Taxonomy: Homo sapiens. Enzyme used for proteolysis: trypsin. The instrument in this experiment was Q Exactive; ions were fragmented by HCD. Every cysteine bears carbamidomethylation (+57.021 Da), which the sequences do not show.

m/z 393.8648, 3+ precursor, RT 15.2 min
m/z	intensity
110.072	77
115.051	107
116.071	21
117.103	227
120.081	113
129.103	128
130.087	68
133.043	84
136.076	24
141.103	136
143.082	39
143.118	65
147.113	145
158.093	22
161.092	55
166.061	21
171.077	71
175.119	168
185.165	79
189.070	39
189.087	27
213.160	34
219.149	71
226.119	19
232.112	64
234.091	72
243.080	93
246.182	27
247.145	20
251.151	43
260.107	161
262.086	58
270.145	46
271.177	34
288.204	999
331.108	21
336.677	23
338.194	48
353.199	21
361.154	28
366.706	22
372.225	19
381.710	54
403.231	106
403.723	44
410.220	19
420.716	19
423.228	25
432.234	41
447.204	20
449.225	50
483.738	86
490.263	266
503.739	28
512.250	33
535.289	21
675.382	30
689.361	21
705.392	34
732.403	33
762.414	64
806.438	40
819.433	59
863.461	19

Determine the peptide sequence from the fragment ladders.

Since the precursor at m/z 393.8648 has charge 3+, its neutral mass is 1178.573 Da.

y-ion series, C-terminus onward, starting at 19.018 (water plus a proton):
y1 175.119: +156.101 = R
y2 288.204: +113.085 = L/I
y3 403.231: +115.027 = D
y4 490.263: +87.032 = S
y(n) 732.403: +242.140 = maybe E + L/I, or K + N; order not shown
y(n) 819.433: +87.030 = S
Between the last y ion and the whole peptide (MH+): 360.15 = a gap (residues unknown)

Stepping through the b ions from the N-terminus, beginning from a proton (1.007):
b2 260.107: +259.100 = maybe C(+57.02) + V, or M + Q; order not shown
b3 361.154: +101.047 = T

What the steps support is <259.100>TS<242.140>SDLR; they leave the rest open. L = Leu or Ile.

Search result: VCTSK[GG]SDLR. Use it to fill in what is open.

259.100: VC[Carbamidomethyl], 259.099 by calculation
242.140: K[GG], 242.138 by calculation
Peptide mass: 1178.571 Da (calculated).

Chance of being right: 0.99
Peak assignments: 133.043: imm C(cam); 158.093: y1-NH3; 161.092: internal-TS-CO; 171.077: internal-TS-H2O; 175.119: y1; 189.087: internal-TS; 232.112: a2; 234.091: internal-CT-CO; 260.107: b2; 262.086: internal-CT; 271.177: y2-NH3; 288.204: y2; 361.154: b3; 366.706: y5²⁺; 403.231: y3; 410.220: y6²⁺; 490.263: y4; 732.403: y5; 819.433: y6